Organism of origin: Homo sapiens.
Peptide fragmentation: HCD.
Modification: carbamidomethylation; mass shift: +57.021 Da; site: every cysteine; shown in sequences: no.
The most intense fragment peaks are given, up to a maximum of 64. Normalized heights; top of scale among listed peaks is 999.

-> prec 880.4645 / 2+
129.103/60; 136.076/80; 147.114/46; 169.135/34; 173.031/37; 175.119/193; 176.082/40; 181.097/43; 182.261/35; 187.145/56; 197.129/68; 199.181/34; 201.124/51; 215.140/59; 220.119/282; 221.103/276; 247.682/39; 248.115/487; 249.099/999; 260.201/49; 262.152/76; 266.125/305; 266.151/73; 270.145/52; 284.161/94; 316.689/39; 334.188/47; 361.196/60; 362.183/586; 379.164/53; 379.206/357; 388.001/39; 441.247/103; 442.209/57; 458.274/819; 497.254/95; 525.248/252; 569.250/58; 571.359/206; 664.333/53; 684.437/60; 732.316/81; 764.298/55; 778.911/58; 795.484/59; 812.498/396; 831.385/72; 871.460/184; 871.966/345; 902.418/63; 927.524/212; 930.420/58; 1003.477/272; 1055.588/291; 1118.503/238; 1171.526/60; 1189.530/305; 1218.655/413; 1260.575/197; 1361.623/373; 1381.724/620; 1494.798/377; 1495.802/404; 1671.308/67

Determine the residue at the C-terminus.
It is arginine (R).

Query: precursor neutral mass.
1758.914 Da = 2 × (m/z − 1.00728).

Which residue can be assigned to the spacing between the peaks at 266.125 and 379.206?
gap=113.081; residue=leucine or isoleucine (L/I); residue mass=113.084

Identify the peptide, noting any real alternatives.
QHLYYQDQLLPVSR (firm, 99%)

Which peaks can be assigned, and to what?
175.119 → y1 +R
262.152 → y2 +S
458.274 → y4 +PV
571.359 → y5 +L
684.437 → y6 +L
812.498 → y7 +Q
927.524 → y8 +D
1055.588 → y9 +Q
1218.655 → y10 +Y
1381.724 → y11 +Y
1494.798 → y12 +L
266.125 → b2 +QH
379.206 → b3 +L
441.247 → y4-NH3
795.484 → y7-NH3
248.115 → b2-H2O
249.099 → b2-NH3
361.196 → b3-H2O
362.183 → b3-NH3
525.248 → b4-NH3
930.420 → b7-H2O
871.460 → parent-H2O 2+
169.135 → internal PV-CO
197.129 → internal PV
266.151 → internal PVS-H2O
284.161 → internal PVS
136.076 → imm(Y)
871.966 → parent-H2O 2+ iso1
1495.802 → y12 iso1

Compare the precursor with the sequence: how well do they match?
Theoretical m/z = 880.4599, thus error = +5.2 ppm.

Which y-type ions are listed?
y1, y2, y4, y5, y6, y7, y8, y9, y10, y11 and y12.

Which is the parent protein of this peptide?
Tryptase beta-2 (TPSB2, P20231), residues 93 to 106; number of other genes with the same peptide: 2.